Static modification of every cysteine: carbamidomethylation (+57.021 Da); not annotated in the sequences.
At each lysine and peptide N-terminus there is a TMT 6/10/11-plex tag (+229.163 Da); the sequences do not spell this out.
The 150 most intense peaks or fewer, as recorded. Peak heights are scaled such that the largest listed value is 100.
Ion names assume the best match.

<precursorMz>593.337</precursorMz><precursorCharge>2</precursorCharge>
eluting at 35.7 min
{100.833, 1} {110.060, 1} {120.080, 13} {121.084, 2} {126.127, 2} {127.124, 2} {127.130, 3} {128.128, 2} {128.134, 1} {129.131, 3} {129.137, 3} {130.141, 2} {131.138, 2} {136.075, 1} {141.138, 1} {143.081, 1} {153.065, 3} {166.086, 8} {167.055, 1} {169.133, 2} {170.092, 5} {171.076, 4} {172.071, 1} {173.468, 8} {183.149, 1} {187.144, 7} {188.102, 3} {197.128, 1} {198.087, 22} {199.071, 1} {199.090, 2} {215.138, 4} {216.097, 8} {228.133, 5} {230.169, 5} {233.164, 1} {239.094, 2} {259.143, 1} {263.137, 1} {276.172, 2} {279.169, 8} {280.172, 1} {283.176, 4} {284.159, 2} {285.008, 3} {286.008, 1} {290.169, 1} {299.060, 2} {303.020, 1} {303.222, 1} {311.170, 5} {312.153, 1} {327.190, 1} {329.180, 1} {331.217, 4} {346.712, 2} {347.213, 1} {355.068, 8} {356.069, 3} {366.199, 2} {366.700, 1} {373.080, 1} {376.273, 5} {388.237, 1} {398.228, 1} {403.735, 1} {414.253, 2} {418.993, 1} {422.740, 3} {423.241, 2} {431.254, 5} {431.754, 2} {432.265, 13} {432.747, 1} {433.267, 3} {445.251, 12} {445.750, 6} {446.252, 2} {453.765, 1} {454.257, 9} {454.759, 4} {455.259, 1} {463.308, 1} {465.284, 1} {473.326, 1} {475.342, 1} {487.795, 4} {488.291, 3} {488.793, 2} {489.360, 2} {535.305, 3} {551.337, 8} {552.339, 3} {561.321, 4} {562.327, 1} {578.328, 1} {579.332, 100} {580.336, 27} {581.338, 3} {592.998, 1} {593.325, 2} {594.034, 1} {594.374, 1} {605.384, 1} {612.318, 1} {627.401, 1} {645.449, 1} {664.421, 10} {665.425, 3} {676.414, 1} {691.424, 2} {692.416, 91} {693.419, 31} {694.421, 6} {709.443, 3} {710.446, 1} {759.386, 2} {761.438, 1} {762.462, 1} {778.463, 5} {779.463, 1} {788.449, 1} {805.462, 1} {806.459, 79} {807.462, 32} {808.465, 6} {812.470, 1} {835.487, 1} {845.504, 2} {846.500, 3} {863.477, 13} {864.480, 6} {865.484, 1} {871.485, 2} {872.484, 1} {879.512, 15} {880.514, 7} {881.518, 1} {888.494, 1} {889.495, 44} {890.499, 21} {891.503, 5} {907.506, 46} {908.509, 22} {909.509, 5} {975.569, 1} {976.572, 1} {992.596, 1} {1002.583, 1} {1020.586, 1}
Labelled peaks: 120.080 (immonium F) | 121.084 (immonium F 13C) | 126.127 (reporter ion) | 127.124 (reporter ion) | 127.130 (reporter ion) | 128.128 (reporter ion) | 128.134 (reporter ion) | 129.131 (reporter ion) | 129.137 (reporter ion) | 130.141 (reporter ion) | 131.138 (reporter ion) | 166.086 (y_1) | 187.144 (int TL-CO) | 188.102 (int NT-CO) | 197.128 (int TL-H2O) | 198.087 (int NT-H2O) | 199.090 (int NT-H2O 13C) | 215.138 (int TL) | 216.097 (int NT) | 228.133 (int IN) | 230.169 (intact tag) | 279.169 (y_2) | 280.172 (y_2 13C) | 303.222 (a_1) | 311.170 (int INT-H2O) | 329.180 (int INT) | 331.217 (b_1) | 414.253 (b_2-H2O) | 432.265 (b_2) | 433.267 (b_2 13C) | 551.337 (a_3) | 552.339 (a_3 13C) | 561.321 (b_3-H2O) | 562.327 (b_3-H2O 13C) | 579.332 (b_3) | 580.336 (b_3 13C) | 581.338 (b_3 13C2) | 664.421 (a_4) | 665.425 (a_4 13C) | 692.416 (b_4) | 693.419 (b_4 13C) | 694.421 (b_4 13C2) | 778.463 (a_5) | 779.463 (a_5 13C) | 788.449 (b_5-H2O) | 806.459 (b_5) | 807.462 (b_5 13C) | 808.465 (b_5 13C2) | 879.512 (a_6) | 880.514 (a_6 13C) | 881.518 (a_6 13C2) | 889.495 (b_6-H2O) | 890.499 (b_6-H2O 13C) | 891.503 (b_6-H2O 13C2) | 907.506 (b_6) | 908.509 (b_6 13C) | 909.509 (b_6 13C2) | 992.596 (a_7) | 1002.583 (b_7-H2O) | 1020.586 (b_7)
Peptide: TTFINTLF 99%
Elemental formula: C54[13C]4H89N10[15N]O15
Cleavages seen: 7 of 7
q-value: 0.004
Protein match: Putative GTP binding protein (CTHT_0061230, G0SF92)
Observed mass: 1184.659 Da
Cleavage: one end was not made by the enzyme
Order not shown by the fragments: none

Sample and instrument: The material is from Thermochaetoides thermophila. Experimental condition: strain: CGMCC 3.17990; material: mycelium; medium: CCM medium; time: 3 days growth; temperature: 30, 50 and 55 °C mixed in one TMT set; fraction: 6. Protease used: trypsin. MS/MS on Q Exactive Plus, fragmentation by HCD.